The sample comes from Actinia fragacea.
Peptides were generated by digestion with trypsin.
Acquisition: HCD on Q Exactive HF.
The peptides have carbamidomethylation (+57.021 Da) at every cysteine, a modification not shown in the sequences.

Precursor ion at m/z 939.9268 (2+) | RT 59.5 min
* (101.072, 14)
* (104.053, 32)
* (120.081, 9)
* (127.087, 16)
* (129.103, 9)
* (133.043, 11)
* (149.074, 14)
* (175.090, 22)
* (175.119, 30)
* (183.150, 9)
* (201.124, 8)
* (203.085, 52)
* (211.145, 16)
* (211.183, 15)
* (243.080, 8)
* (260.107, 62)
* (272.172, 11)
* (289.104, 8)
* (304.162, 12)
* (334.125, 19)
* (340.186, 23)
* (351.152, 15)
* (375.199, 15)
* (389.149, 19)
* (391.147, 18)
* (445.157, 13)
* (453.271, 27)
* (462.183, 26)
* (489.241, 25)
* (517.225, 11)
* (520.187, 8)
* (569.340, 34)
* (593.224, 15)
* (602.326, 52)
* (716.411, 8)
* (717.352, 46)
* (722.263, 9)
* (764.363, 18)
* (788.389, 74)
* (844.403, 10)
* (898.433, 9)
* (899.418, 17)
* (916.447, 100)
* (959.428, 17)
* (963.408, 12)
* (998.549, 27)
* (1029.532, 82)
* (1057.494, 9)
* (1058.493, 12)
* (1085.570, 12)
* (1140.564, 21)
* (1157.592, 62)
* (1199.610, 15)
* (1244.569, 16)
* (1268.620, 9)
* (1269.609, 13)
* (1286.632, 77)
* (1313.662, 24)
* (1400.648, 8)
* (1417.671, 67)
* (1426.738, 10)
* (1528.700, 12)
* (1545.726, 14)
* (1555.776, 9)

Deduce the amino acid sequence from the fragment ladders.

Precursor m/z 939.9268 at 2+ works out to 1877.839 Da neutral mass.

For the y series, read from the C-terminus and start from water plus a proton (19.018):
y1 175.119: +156.101 = R
y2 304.162: +129.043 = E
y3 375.199: +71.037 = A
y4 489.241: +114.042 = N
y5 602.326: +113.085 = L/I
y6 717.352: +115.026 = D
y7 788.389: +71.037 = A
y8 916.447: +128.058 = Q
y9 1029.532: +113.085 = L/I
y10 1157.592: +128.060 = Q
y11 1286.632: +129.040 = E
y12 1417.671: +131.039 = M
y13 1545.726: +128.055 = Q
Delta (MH+ - last y): 333.12 = a gap that could be M(+15.99) + W

b series, reading in from the N-terminus, initial value a proton (1.007):
b2 203.085: +202.078 = a gap that could be A + M, or D + S, or T + T
b3 334.125: +131.040 = M
b4 462.183: +128.058 = Q
b5 593.224: +131.041 = M
b6 722.263: +129.039 = E
b8 963.408: +241.145 = a gap that could be L/I + Q

Reading, N- to C-terminus: [202.078 Da]MQMEQLQADLNAER (unresolved stretches are given as masses). Any L could be I.

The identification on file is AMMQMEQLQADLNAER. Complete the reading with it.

Gap 202.078 -> AM (202.078)
Its calculated mass is 1877.843 Da, and the precursor gives 1877.839.

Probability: 0.99
Assignments: Q immonium (101.072), M immonium (104.053), a2 (175.090), y1 (175.119), b2 (203.085), MQ internal (260.107), y2 (304.162), b3 (334.125), y3 (375.199), QME internal (389.149), MMQ internal (391.147), b4-NH3 (445.157), b4 (462.183), y4 (489.241), MQME internal (520.187), b5 (593.224), y5 (602.326), y6 (717.352), b6 (722.263), y13-H2O++ (764.363), y7 (788.389), y8-H2O (898.433), y8-NH3 (899.418), y8 (916.447), b8 (963.408), y9 (1029.532), y10-NH3 (1140.564), y10 (1157.592), y11-H2O (1268.620), y11-NH3 (1269.609), y11 (1286.632), y12-NH3 (1400.648), y12 (1417.671), y13-NH3 (1528.700), y13 (1545.726)